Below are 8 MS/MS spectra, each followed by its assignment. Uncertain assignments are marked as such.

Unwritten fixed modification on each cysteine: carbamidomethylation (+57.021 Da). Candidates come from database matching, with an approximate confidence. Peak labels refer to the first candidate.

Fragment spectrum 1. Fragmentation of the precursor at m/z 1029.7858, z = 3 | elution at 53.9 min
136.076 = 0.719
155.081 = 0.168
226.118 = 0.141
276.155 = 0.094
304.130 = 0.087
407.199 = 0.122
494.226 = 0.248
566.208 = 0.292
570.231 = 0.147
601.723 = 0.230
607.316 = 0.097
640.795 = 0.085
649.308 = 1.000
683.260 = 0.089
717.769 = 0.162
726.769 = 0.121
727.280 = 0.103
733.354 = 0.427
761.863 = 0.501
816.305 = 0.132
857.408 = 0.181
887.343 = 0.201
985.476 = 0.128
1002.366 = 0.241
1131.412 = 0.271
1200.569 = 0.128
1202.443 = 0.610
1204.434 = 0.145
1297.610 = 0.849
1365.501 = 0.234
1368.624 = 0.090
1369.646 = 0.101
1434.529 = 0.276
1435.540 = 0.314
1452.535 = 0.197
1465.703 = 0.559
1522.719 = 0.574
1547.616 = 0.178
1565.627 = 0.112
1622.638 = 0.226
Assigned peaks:
136.076	imm. Y
155.081	GP internal
226.118	GPA internal
276.155	y(2)
407.199	y(3)
494.226	y(4)
566.208	b(10)++
570.231	b(5)
601.723	b(11)++
607.316	y(5)
640.795	y(11)-NH3++
649.308	y(11)++
683.260	b(12)++
717.769	b(13)-H2O++
726.769	b(13)++
733.354	y(13)++
761.863	y(14)++
816.305	b(7)
857.408	y(7)
887.343	b(8)
985.476	y(8)
1002.366	b(9)
1131.412	b(10)
1200.569	y(10)
1202.443	b(11)
1297.610	y(11)
1365.501	b(12)
1368.624	y(12)
1434.529	b(13)-H2O
1435.540	b(13)-NH3
1452.535	b(13)
1465.703	y(13)
1522.719	y(14)
1547.616	b(14)-H2O
1565.627	b(14)
1622.638	b(15)
Candidates, best first:
  N[+0.9840]SMHVDMADEAYSIGPAPSQQSYLSMEK (0.90)

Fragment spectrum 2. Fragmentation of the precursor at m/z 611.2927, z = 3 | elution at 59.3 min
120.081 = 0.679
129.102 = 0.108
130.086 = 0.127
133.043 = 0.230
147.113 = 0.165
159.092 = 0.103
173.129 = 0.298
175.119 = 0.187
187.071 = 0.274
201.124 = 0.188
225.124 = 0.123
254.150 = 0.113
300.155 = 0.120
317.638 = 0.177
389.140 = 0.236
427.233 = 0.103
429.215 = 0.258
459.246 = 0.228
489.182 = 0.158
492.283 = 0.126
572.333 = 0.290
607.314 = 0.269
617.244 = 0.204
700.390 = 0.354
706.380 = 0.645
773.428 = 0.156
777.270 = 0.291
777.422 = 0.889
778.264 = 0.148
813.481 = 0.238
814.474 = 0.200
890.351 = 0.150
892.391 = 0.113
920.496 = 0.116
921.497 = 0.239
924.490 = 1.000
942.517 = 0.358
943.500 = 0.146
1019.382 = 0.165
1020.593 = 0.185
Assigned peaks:
120.081	imm. F
133.043	imm. C(cam)
175.119	y(1)
459.246	y(3)
489.182	b(4)
572.333	y(4)
617.244	b(5)
700.390	y(5)
777.270	b(6)
813.481	y(6)
890.351	b(7)
924.490	y(7)-H2O
942.517	y(7)
1019.382	b(8)
Candidates, best first:
  M[+15.9949]MLD[-18.0106]QCLELQLFHR (0.70)
  MM[+15.9949]LD[-18.0106]QCLELQLFHR (0.15)

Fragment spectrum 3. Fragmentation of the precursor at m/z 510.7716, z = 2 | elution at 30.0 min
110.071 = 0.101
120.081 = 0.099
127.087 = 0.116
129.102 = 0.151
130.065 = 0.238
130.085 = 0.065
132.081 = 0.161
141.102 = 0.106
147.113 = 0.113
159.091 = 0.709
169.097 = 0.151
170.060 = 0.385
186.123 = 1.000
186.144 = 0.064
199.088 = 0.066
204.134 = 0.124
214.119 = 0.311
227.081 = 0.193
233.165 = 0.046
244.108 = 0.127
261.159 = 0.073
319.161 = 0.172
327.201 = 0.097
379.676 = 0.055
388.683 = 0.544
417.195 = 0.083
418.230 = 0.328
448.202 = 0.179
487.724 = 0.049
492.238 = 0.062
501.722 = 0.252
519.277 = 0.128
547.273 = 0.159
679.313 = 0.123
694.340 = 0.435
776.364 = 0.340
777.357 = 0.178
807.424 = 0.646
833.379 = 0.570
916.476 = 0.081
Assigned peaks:
120.081	imm. F
129.102	y(1)-H2O
130.085	y(1)-NH3
147.113	y(1)
186.123	a(2)
204.134	y(2)
214.119	b(2)
319.161	y(3)
327.201	b(3)
448.202	y(4)
547.273	y(5)
694.340	y(6)
807.424	y(7)
Candidates, best first:
  NVLFVEDGK (0.99)

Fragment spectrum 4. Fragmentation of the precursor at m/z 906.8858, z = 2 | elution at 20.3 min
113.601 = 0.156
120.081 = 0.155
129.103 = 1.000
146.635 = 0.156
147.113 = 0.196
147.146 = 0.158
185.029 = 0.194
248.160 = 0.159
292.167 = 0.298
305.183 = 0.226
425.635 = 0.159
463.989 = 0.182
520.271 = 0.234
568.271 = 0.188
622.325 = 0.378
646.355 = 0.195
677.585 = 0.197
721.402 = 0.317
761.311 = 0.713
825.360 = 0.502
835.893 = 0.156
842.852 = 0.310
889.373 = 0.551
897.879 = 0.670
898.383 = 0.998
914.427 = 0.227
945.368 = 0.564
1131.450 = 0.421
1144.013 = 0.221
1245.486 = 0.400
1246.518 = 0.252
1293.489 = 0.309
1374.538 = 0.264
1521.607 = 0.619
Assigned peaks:
120.081	imm. F
129.103	y(1)-H2O
147.113	y(1)
248.160	y(2)
292.167	b(2)
305.183	y(3)
520.271	y(6)
568.271	b(4)
761.311	y(14)++
825.360	y(15)++
897.879	precursor-H2O++
898.383	precursor-NH3++
945.368	y(10)
1131.450	y(11)
1245.486	y(12)
1293.489	b(10)
1374.538	y(13)
1521.607	y(14)
Candidates, best first:
  YKFENWGACDGGTGTK and a sodium ion in place of a proton (+21.982 Da), position not fixed by the fragments (0.90)

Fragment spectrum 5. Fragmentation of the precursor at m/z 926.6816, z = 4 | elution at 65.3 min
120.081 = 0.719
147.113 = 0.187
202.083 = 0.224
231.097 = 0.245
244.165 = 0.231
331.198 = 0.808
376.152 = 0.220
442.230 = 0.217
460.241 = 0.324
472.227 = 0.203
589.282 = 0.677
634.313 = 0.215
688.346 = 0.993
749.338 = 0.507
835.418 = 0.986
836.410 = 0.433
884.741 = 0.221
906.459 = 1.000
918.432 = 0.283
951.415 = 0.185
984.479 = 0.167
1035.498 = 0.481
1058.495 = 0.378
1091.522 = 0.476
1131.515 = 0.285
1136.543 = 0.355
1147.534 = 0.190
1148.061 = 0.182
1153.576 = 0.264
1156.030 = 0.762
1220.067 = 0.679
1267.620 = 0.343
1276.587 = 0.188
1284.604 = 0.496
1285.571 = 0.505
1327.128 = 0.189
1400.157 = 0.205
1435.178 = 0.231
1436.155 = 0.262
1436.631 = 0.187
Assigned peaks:
120.081	imm. F
147.113	y(1)
231.097	ET internal
331.198	y(3)
442.230	y(4)-H2O
460.241	y(4)
472.227	b(8)++
589.282	y(5)
634.313	b(11)++
688.346	y(6)
749.338	b(6)
835.418	y(7)
906.459	y(8)
1035.498	y(9)
1091.522	b(19)++
1136.543	y(10)
1147.534	b(20)-NH3++
1153.576	b(10)
1156.030	b(20)++
1220.067	b(21)++
1267.620	b(11)
1284.604	b(22)++
Candidates, best first:
  N[+0.9840]GSFWRPPPLNPYLHGMSEEQETEAFVEEPSK (0.90)

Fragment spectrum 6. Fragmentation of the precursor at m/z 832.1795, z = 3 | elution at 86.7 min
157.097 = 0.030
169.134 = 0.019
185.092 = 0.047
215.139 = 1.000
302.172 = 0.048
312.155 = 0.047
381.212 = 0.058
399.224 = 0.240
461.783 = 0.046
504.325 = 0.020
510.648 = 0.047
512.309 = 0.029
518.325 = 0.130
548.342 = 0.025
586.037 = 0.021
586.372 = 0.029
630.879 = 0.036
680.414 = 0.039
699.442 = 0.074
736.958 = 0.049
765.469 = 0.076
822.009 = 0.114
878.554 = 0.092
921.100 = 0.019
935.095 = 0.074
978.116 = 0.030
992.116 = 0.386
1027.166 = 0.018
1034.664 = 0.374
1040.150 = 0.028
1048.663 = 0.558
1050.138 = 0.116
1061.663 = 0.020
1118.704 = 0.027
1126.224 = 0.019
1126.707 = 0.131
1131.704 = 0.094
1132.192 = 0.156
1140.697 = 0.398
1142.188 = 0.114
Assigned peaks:
157.097	PS-CO internal
185.092	PS internal
215.139	y(2)
302.172	y(3)
381.212	y(4)-H2O
399.224	y(4)
461.783	b(8)++
512.309	y(5)
518.325	b(9)++
630.879	b(11)++
680.414	b(12)++
736.958	b(13)++
765.469	b(14)++
822.009	b(15)++
878.554	b(16)++
935.095	b(17)++
992.116	b(18)++
1040.150	b(19)-NH3++
1048.663	b(19)++
1131.704	b(21)-H2O++
1132.192	b(21)-NH3++
1140.697	b(21)++
Candidates, best first:
  RRPLSQLALPQVLGLILNLPSPV (0.99)

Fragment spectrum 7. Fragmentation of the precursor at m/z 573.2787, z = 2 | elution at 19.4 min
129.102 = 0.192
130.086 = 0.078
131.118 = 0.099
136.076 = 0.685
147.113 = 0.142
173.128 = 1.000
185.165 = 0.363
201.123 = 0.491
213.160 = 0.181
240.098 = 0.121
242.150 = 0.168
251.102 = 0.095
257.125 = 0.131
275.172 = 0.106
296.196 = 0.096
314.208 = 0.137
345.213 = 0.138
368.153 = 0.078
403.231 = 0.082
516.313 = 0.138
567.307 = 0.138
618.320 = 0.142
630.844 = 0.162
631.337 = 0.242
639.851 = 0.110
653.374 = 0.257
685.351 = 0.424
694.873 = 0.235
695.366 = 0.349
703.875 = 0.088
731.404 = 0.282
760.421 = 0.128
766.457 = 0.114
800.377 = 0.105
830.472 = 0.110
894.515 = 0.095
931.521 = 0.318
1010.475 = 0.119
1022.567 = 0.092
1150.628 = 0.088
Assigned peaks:
129.102	y(1)-H2O
130.086	y(1)-NH3
136.076	imm. Y
147.113	y(1)
251.102	b(2)
345.213	y(3)
685.351	y(6)
Candidates, best first:
  YSLD[-18.0106]PENPTK (0.15)
  YS[-18.0106]LDPENPTK (0.15)

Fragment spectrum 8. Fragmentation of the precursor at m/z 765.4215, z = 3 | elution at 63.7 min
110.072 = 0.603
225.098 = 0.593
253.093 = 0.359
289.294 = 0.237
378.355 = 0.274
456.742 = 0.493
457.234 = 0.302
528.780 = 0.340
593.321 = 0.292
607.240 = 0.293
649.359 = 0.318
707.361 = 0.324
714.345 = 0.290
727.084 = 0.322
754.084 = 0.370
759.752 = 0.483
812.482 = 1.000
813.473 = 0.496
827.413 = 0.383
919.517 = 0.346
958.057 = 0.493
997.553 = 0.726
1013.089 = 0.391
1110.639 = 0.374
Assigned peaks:
110.072	imm. H
225.098	a(2)
253.093	b(2)
528.780	b(9)++
649.359	b(11)++
707.361	b(6)
727.084	y(18)+++
759.752	precursor-NH3+++
812.482	y(6)
919.517	b(8)
997.553	y(8)
1013.089	y(17)-NH3++
1110.639	y(9)
Candidates, best first:
  N[+0.9840]HQLNVVIHQLNAPLWQIR (0.75)
  NHQLN[+0.9840]VVIHQLNAPLWQIR (0.10)

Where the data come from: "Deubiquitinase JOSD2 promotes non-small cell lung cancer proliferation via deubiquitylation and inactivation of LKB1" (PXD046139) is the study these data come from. Taxonomy: Homo sapiens. Recorded for this sample: material: cell lysate affinity pull-down. Protease for the digest: trypsin. Spectra were recorded on Q Exactive Plus using HCD fragmentation.